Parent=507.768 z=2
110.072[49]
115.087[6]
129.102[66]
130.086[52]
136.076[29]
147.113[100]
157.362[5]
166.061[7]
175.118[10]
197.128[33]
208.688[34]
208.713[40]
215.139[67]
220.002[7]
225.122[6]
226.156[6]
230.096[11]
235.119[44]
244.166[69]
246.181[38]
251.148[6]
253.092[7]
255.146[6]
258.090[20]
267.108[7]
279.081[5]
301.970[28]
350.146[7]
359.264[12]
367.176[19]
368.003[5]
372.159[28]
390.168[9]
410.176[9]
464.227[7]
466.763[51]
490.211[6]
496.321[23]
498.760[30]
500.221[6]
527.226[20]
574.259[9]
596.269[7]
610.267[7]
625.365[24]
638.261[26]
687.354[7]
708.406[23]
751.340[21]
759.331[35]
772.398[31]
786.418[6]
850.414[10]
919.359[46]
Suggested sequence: ELM(+15.99)EHLVK
Certainty: 99%
Lower-ranked matches: nothing close
Modifications: oxidation on M3 | Elemental formula: C44H75N11O14S | Calculated monoisotopic mass: 1013.5216 Da | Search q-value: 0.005 | Residues whose order the peaks leave open: E1-L2
Peaks accounted for: 110.07 is imm(H) | 129.10 is y1-H2O | 130.09 is y1-NH3 | 147.11 is y1 | 215.14 is a2 | 225.12 is b2-H2O | 246.18 is y2 | 251.15 is int. HL | 267.11 is int. EH | 359.26 is y3 | 372.16 is b3-H2O | 390.17 is b3 | 496.32 is y4 | 498.76 is parent-H2O++ | 527.23 is int. LM(+15.99)EH | 625.37 is y5 | 638.26 is b5-H2O | 708.41 is y6-CH4SO | 751.34 is b6-H2O | 772.40 is y6 | 850.41 is b7-H2O

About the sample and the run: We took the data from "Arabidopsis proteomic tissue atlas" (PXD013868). The sample comes from Arabidopsis thaliana. Atlas of the proteome and phosphoproteome of 30 tissues of Arabidopsis thaliana Col-0, with protein complex profiling by size-exclusion chromatography in leaf, flower and root, and a seed protein chase experiment with cycloheximide or MG132 over 8 to 24 h. Each sample was deeply fractionated offline, so runs are fractions of samples. Experimental condition: strain: Columbia-0; genotype: wild type. The sample was digested using trypsin. Fragment spectra were generated by HCD and measured on Q Exactive HF.